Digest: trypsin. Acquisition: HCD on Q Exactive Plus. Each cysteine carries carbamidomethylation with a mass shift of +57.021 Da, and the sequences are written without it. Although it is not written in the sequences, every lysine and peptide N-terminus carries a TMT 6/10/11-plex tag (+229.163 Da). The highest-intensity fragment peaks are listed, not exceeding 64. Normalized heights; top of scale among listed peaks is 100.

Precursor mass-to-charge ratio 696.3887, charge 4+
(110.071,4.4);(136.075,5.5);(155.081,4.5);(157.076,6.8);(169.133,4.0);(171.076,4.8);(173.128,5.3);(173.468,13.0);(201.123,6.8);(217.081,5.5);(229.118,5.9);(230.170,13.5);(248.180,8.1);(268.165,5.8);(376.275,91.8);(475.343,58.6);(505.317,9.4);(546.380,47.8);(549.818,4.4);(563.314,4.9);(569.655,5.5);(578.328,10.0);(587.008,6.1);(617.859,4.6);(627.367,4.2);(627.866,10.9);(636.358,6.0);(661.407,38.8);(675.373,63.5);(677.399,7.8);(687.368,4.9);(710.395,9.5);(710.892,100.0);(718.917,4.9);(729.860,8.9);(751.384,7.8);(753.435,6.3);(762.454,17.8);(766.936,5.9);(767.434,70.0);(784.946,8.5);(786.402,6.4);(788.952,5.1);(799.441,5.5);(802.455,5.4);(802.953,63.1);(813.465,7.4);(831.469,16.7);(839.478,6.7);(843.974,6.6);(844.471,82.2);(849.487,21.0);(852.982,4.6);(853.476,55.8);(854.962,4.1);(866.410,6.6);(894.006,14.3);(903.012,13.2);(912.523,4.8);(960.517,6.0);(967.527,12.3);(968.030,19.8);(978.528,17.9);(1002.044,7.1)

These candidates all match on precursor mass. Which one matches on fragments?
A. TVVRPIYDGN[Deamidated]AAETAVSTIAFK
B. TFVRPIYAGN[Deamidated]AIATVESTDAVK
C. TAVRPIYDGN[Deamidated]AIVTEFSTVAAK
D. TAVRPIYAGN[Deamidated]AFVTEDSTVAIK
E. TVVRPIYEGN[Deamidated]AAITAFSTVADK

Chosen: B (TFVRPIYAGN[Deamidated]AIATVESTDAVK).

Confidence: 95%
Fragment matches: 136.075 [immonium Y], 173.128 [internal TV-CO], 201.123 [internal TV], 217.081 [internal ES], 229.118 [internal VE], 230.170 [whole tag], 376.275 [y1], 475.343 [y2], 546.380 [y3], 617.859 [b9^2], 661.407 [y4], 675.373 [b10^2], 710.892 [b11^2], 762.454 [y5], 767.434 [b12^2], 802.953 [b13^2], 831.469 [y6-H2O], 844.471 [b14-H2O^2], 849.487 [y6], 853.476 [b14^2], 894.006 [b15-H2O^2], 903.012 [b15^2], 960.517 [y7-H2O], 967.527 [b16^2], 968.030 [b16^2+i], 978.528 [y7], 1002.044 [b17-H2O^2]